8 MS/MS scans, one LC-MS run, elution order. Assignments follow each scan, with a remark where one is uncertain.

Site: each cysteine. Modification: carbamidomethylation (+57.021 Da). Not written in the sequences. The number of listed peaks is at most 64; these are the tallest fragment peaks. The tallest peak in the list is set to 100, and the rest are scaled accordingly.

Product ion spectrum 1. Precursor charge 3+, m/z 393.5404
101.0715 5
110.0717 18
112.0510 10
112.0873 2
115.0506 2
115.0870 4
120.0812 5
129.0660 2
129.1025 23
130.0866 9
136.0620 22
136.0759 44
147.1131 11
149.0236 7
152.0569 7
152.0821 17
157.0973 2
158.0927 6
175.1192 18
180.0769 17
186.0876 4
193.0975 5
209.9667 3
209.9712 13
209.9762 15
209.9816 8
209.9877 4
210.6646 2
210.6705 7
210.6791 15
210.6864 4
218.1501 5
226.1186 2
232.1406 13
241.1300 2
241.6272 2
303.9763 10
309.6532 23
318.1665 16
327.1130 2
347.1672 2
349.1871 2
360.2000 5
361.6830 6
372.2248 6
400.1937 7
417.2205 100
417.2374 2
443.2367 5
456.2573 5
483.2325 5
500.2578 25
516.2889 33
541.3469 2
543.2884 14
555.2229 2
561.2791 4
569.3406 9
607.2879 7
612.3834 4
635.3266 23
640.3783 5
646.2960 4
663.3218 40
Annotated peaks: 175.1192 y1; 360.2000 y3; 417.2205 y4; 516.2889 y5; 158.0927 b3(2+); 443.2367 b4; 500.2578 b5; 663.3218 b6; 400.1937 y4-NH3; 241.1300 b2-NH3; 483.2325 b5-NH3; 241.6272 b5-H2O(2+); 646.2960 b6-NH3; 635.3266 a6; 115.0506 GG internal; 129.1025 VG-CO internal; 157.0973 VG internal; 186.0876 GQ internal; 101.0715 Q immonium; 112.0873 R-NH3 immonium; 136.0759 Y immonium
Suggested sequence: SR[Methyl]GQGYVGGQR (0.85); or none of these (0.15)
Precursor neutral mass: 1177.599 Da

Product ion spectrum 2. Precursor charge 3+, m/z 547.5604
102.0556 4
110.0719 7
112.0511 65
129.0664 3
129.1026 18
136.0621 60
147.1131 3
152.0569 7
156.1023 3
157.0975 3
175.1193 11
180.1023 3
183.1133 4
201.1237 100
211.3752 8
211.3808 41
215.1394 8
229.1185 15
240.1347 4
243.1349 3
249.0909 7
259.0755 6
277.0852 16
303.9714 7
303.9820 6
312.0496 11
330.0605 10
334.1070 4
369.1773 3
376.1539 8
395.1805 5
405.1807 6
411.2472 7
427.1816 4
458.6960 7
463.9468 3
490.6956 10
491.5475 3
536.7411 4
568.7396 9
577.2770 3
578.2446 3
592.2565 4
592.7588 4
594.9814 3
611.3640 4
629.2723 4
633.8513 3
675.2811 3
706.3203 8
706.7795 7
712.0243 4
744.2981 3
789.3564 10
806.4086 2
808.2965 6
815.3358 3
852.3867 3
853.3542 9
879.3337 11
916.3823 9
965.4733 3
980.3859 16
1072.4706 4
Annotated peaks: 147.1131 y1; 578.2446 y4; 808.2965 y6; 879.3337 y7; 980.3859 y8; 490.6956 y8(2+); 568.7396 y10(2+); 706.7795 y12(2+); 229.1185 b2; 376.1539 b3; 129.1026 y1-H2O; 201.1237 a2; 334.1070 M[Oxidation]EG internal; 102.0556 E immonium; 110.0719 H immonium
Suggested sequence: DIM[Oxidation]EGVTADDHM[Dioxidation]MK (0.45); or DIM[Oxidation]EGVTADDHMM[Dioxidation]K (0.45)
Precursor neutral mass: 1639.659 Da

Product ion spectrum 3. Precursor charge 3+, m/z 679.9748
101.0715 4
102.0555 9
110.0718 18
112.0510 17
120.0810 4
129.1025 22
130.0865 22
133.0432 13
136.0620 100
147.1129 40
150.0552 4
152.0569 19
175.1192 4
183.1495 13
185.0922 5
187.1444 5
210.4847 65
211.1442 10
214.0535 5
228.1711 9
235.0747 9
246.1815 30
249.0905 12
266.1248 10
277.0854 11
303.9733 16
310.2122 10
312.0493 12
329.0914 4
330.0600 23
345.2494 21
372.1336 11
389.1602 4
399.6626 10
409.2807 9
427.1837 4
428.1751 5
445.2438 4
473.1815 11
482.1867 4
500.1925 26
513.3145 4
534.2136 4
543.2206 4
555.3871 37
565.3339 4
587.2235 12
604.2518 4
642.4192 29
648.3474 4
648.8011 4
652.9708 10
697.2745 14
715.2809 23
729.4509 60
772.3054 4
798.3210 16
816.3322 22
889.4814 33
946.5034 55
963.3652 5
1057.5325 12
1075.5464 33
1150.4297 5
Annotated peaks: 147.1129 y1; 246.1815 y2; 345.2494 y3; 555.3871 y5; 642.4192 y6; 729.4509 y7; 889.4814 y8; 445.2438 y8(2+); 946.5034 y9; 1075.5464 y10; 235.0747 b2; 372.1336 b3; 500.1925 b4; 587.2235 b5; 715.2809 b6; 816.3322 b7; 963.3652 b8; 482.1867 b8(2+); 129.1025 y1-H2O; 130.0865 y1-NH3; 228.1711 y2-H2O; 1057.5325 y10-H2O; 697.2745 b6-H2O; 798.3210 b7-H2O; 399.6626 b7-H2O(2+); 473.1815 b8-H2O(2+); 183.1495 PI-CO internal; 185.0922 SP internal; 211.1442 PI internal; 249.0905 TM[Oxidation] internal; 266.1248 HQ internal; 277.0854 M[Oxidation]E internal; 310.2122 PIV internal; 409.2807 PIVV internal; 101.0715 Q immonium; 102.0555 E immonium; 110.0718 H immonium; 133.0432 C(cam) immonium
Suggested sequence: AM[Dioxidation]HQSQTM[Oxidation]EGCSSPIVVK (0.90)
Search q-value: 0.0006
Species: Mus musculus
Precursor neutral mass: 2036.903 Da

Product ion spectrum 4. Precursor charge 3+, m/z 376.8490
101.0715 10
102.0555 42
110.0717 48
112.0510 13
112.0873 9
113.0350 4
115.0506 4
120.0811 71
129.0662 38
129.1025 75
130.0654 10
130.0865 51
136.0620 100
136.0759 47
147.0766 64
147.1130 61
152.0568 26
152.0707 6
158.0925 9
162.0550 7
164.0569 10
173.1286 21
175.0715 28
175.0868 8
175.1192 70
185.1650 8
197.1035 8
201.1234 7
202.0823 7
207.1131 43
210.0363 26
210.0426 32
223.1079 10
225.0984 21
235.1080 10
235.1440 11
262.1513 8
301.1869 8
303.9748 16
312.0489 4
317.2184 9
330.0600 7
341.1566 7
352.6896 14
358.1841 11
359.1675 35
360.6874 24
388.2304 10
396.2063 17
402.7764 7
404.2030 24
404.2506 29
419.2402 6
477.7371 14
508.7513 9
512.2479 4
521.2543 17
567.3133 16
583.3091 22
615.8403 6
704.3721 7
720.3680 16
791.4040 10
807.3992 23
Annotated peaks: 147.1130 y1; 317.2184 y3; 404.2506 y4; 567.3133 y5; 720.3680 y6; 360.6874 y6(2+); 807.3992 y7; 404.2030 y7(2+); 477.7371 y8(2+); 521.2543 y9(2+); 175.0715 b2; 129.1025 y1-H2O; 130.0865 y1-NH3; 512.2479 y9-H2O(2+); 147.0766 a2; 110.0717 H immonium; 120.0811 F immonium; 136.0759 Y immonium
Suggested sequence: SSFSH[Oxidation]YSGLK (0.70); or none of these (0.30)
Precursor neutral mass: 1127.525 Da

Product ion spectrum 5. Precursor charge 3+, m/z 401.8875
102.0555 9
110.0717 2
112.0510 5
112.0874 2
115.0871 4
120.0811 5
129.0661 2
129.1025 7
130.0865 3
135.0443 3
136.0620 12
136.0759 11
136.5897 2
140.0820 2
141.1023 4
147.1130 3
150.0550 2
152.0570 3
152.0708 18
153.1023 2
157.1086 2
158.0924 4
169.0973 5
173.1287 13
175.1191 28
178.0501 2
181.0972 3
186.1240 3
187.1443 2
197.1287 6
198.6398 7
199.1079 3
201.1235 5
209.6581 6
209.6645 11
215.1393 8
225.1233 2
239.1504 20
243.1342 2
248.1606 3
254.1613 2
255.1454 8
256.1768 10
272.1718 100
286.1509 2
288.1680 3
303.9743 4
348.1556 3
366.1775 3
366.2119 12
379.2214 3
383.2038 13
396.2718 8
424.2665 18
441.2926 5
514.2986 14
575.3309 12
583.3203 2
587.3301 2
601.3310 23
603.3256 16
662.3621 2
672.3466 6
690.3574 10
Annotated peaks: 175.1191 y1; 272.1718 y2; 136.5897 y2(2+); 514.2986 y4; 601.3310 y5; 256.1768 b2; 603.3256 b5; 690.3574 b6; 157.1086 y1-H2O; 158.0924 y1-NH3; 254.1613 y2-H2O; 255.1454 y2-NH3; 383.2038 y3-H2O; 583.3203 y5-H2O; 239.1504 b2-NH3; 120.0811 b2-NH3(2+); 672.3466 b6-H2O; 575.3309 a5; 662.3621 a6; 173.1287 SL-CO internal; 201.1235 SL internal; 215.1393 LE-CO internal; 225.1233 LE-H2O internal; 243.1342 LE internal; 348.1556 P[Oxidation]AY internal; 102.0555 E immonium; 112.0874 R-NH3 immonium; 136.0759 Y immonium
Suggested sequence: VRP[Oxidation]AYSLEPR (0.55); or none of these (0.45)
Precursor neutral mass: 1202.641 Da

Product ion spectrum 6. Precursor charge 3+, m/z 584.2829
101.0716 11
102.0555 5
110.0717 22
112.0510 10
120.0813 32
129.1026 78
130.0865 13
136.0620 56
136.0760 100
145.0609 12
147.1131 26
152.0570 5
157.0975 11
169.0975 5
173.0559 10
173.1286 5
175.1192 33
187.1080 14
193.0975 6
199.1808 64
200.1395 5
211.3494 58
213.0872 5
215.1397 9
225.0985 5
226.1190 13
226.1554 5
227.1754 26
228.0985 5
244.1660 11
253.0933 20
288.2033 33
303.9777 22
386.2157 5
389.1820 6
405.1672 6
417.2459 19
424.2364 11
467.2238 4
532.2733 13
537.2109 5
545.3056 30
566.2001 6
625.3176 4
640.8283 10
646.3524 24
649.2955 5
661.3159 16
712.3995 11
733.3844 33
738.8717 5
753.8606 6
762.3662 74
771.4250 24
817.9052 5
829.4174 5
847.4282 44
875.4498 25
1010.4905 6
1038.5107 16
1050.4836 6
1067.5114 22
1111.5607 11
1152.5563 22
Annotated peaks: 147.1131 y1; 771.4250 y7; 386.2157 y7(2+); 1111.5607 y10; 738.8717 y13(2+); 817.9052 y15(2+); 173.0559 b2; 129.1026 y1-H2O; 130.0865 y1-NH3; 145.0609 a2; 101.0716 Q immonium; 110.0717 H immonium
Suggested sequence: N[Deamidated]GTLDHPDQPDLDAIK selected as M+1 (0.65); or none of these (0.35)
Precursor neutral mass: 1749.827 Da (M+1 peak)

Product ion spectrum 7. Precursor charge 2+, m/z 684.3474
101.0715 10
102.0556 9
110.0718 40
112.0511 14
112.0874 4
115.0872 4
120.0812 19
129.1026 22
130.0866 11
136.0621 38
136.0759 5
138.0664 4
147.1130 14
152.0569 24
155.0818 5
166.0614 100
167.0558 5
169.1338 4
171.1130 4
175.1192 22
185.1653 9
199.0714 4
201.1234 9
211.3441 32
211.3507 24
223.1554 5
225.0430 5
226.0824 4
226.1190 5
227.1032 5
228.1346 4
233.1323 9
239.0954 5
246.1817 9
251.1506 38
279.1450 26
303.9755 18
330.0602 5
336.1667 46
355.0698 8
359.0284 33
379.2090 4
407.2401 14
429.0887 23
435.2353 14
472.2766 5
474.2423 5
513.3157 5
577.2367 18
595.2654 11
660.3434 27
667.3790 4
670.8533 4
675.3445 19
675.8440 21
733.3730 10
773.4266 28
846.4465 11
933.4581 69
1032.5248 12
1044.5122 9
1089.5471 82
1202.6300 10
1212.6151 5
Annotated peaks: 175.1192 y1; 474.2423 y4; 660.3434 y6; 773.4266 y7; 933.4581 y8; 1032.5248 y9; 1089.5471 y10; 1202.6300 y11; 166.0614 b1; 279.1450 b2; 336.1667 b3; 435.2353 b4; 595.2654 b5; 138.0664 a1; 251.1506 a2; 407.2401 a4; 675.3445 p-H2O(2+); 171.1130 IG internal; 201.1234 IS internal; 110.0718 H immonium; 112.0874 R-NH3 immonium; 675.8440 p-H2O(2+) 13C
Suggested sequence: [Formyl]-HIGVCISVANNR (0.60); or [Formyl]-HLGVCISVANNR (0.30)
Precursor neutral mass: 1366.680 Da

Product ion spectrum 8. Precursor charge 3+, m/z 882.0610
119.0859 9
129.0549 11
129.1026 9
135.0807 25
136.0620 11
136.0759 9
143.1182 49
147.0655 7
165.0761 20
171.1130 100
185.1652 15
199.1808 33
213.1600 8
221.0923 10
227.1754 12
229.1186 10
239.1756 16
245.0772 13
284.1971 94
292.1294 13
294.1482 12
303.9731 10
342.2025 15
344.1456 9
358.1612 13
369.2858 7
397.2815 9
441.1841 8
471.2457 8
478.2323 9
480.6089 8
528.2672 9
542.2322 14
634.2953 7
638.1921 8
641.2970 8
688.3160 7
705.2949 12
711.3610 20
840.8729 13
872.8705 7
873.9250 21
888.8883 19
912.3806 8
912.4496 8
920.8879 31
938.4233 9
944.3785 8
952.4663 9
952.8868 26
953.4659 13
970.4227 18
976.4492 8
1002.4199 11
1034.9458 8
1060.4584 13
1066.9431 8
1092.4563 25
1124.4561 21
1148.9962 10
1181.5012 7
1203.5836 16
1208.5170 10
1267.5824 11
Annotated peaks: 441.1841 y3; 542.2322 y4; 705.2949 y5; 976.4492 y8; 1267.5824 y11; 634.2953 y11(2+); 872.8705 y15(2+); 952.8868 y16(2+); 1002.4199 y17(2+); 1066.9431 y18(2+); 1124.4561 y19(2+); 171.1130 b2; 284.1971 b3; 397.2815 b4; 129.1026 y1-H2O; 344.1456 y5-H2O(2+); 840.8729 y15-CH4SO(2+); 920.8879 y16-CH4SO(2+); 944.3785 y16-NH3(2+); 970.4227 y17-CH4SO(2+); 1034.9458 y18-CH4SO(2+); 1092.4563 y19-CH4SO(2+); 143.1182 a2; 369.2858 a4; 185.1652 VL-CO internal; 199.1808 LI-CO internal; 213.1600 VL internal; 227.1754 LI internal; 229.1186 ID internal; 245.0772 DE internal; 342.2025 LID internal; 358.1612 IDE internal; 471.2457 LIDE internal; 136.0759 Y immonium
Suggested sequence: AVLIDEVCTM[Oxidation]NDGPHSALYTMM[Dioxidation]K (0.55); or AVLIDEVCTM[Oxidation]NDGPHSALYTM[Dioxidation]MK (0.35)
Species: Mus musculus
Precursor neutral mass: 2643.161 Da

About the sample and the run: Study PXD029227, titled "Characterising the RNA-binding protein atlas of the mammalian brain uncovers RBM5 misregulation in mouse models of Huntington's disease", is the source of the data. Sample: Mus musculus. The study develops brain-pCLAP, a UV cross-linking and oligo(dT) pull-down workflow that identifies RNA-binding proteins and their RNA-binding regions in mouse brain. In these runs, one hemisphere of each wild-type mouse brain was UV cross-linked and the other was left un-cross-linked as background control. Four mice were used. Sample details: material: brain hemisphere dissociated cells; genotype: wild type (R6/2 littermate); treatment: UV cross-linked (254 nm); extract: oligo(dT) pull-down of RNA-bound peptides; method: Q Exactive HF, C18 nanoLC, DDA. Digestion: trypsin. MS/MS fragmentation: HCD.